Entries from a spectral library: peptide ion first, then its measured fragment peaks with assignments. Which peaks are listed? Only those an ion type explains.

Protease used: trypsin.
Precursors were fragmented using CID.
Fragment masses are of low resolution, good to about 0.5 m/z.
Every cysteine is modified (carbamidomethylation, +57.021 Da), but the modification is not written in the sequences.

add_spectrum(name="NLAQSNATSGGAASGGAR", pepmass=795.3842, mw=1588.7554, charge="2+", MZ=[786.47, 681.89, 891.46, 1291.60, 1163.52, 646.31, 962.40, 699.25, 703.36, 1076.59, 518.32, 447.19, 1230.57, 299.02, 1055.47], y=[100, 96, 92, 91, 73, 64, 55, 54, 52, 51, 44, 38, 30, 27, 26], ann=["parent-18^2", "y16^2", "y11", "y15", "y14", "y8", "y12", "b7", "y9", "y13", "y6", "y5", "b14", "b3", "b12-17"])
Probability: 98%